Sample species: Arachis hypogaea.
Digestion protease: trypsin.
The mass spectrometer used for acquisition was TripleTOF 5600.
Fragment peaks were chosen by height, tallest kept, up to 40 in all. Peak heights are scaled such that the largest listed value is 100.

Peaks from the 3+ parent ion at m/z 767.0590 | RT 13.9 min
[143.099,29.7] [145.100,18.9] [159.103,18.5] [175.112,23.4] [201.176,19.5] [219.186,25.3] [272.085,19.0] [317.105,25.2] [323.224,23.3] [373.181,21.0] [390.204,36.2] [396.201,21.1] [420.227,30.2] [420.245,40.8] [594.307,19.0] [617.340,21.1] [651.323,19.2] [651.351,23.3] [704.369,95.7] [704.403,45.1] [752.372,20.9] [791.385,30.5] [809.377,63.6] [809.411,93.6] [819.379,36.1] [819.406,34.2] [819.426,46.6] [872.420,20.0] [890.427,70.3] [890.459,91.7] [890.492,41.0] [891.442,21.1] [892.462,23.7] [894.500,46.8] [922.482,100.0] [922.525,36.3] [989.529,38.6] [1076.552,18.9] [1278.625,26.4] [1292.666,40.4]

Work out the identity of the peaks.
y4: 390.204
y6 +NI: 617.340
y7 +S: 704.369
y8 +N(+0.98): 819.406
y9 +A: 890.427
y11 +SV: 1076.552
b1 +(+304.21)-D: 420.245
b3 +SS: 594.307
b4 +G: 651.323
b5 +T: 752.372
b7 +GL: 922.482
y4-NH3: 373.181
y9-H2O: 872.420
b6-H2O: 791.385

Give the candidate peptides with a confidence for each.
* (+304.21)-DSSGTGLVDSSVAN(+0.98)SNISGAR (0.98)

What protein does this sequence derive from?
Eukaryotic translation initiation factor 4G (Ahy_B06g085069, A0A444YTF1), residues 530 to 550.

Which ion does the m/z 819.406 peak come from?
m/z 819.406: y8, the last 8 residues (NSNISGAR), charge 1+.

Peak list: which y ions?
y4, y6, y7, y8, y9 and y11.